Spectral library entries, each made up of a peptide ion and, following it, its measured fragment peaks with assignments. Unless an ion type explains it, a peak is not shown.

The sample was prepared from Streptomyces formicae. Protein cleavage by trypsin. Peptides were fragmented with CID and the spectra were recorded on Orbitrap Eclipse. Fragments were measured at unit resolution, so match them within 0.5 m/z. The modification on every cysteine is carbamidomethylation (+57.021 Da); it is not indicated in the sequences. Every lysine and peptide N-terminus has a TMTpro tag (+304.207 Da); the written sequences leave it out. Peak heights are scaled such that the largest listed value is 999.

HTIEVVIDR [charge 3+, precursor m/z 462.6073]
175.11 35 y1
319.72 91 b3-H2O 2+
328.70 108 b3 2+
393.19 182 b4 2+
403.25 89 y3
404.23 28 y3 M+1
442.23 74 b1
442.77 126 b5 2+
456.85 999 p-H2O 3+
492.32 26 b6 2+
502.32 107 y4
503.30 43 y4 M+1
525.28 58 b2-H2O
543.29 55 b2
544.28 19 b2 M+1
601.34 106 y5
606.39 27 b8 2+
730.39 232 y6
843.54 23 y7
ID confidence: secure

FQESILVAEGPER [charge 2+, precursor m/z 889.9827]
424.29 120 a1
441.23 81 y4-NH3
452.24 295 b1
458.19 936 y4
580.29 101 b2
587.27 130 y5
658.27 605 y6
681.34 84 a3
709.41 298 b3
757.31 279 y7
768.34 226 a4
778.45 53 b4-H2O
796.44 285 b4
870.46 210 y8
881.05 222 p-H2O 2+
909.49 470 b5
983.55 166 y9
1022.58 706 b6
1070.50 413 y10
1071.51 72 y10 M+1
1121.60 803 b7
1122.41 53 b7 M+1
1192.64 375 b8
1199.58 395 y11
1309.65 123 y12-H2O
1310.57 141 y12-NH3
1321.75 999 b9
1322.65 223 b9 M+1
1327.65 626 y12
1361.78 53 b10-NH3
1378.79 130 b10
1475.73 169 b11
1604.83 179 b12
1605.83 201 b12 M+1
ID confidence: secure

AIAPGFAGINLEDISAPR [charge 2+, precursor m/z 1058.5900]
348.27 140 a1
376.23 484 b1
377.27 82 b1 M+1
430.24 45 y4
461.36 95 a2
489.31 637 b2
490.27 152 b2 M+1
543.33 379 y5
560.36 999 b3
658.27 110 y6
659.29 43 y6 M+1
787.41 42 y7
861.45 165 b6
862.47 89 b6 M+1
900.50 55 y8
901.50 39 y8 M+1
932.55 128 b7
933.50 67 b7 M+1
989.66 103 b8
990.63 34 b8 M+1
1014.46 242 y9
1102.66 70 b9
1184.64 123 y11
1216.70 51 b10
1217.70 41 b10 M+1
1255.63 181 y12
1329.74 33 b11
1402.71 80 y13
1458.86 48 b12
1459.75 185 y14
1460.70 184 y14 M+1
1539.81 82 y15-NH3
1556.79 964 y15
1573.85 268 b13
1610.78 66 y16-NH3
1611.88 36 y16-NH3 M+1
1627.86 257 y16
1740.97 111 y17
ID confidence: secure